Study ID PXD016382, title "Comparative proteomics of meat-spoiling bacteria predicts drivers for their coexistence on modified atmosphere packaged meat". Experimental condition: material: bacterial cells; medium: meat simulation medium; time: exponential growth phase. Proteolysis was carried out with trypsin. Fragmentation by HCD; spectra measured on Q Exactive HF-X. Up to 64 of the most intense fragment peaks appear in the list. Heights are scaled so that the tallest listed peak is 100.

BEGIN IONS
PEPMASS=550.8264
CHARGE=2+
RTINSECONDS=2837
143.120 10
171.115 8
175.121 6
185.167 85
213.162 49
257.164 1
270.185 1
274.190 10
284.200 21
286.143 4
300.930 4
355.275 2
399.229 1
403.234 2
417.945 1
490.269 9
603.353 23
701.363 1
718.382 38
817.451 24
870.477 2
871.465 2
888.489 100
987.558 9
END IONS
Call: IVAVDLSEVR (prob. 99%)
Mods: none
Calculated mass: 1099.6237 Da
Share of listed intensity explained: 98%
Bonds covered: 9 of 9
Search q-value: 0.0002
Observed mass: 1099.638 Da
Order not fixed by the main ion series: none
Matched peaks: 143.120 = internal VA-CO, 171.115 = internal VA, 175.121 = y1, 185.167 = a2, 213.162 = b2, 257.164 = y2-NH3, 270.185 = internal VAV, 274.190 = y2, 284.200 = b3, 286.143 = internal AVD, 399.229 = internal AVDL, 403.234 = y3, 490.269 = y4, 603.353 = y5, 718.382 = y6, 817.451 = y7, 870.477 = y8-H2O, 871.465 = y8-NH3, 888.489 = y8, 987.558 = y9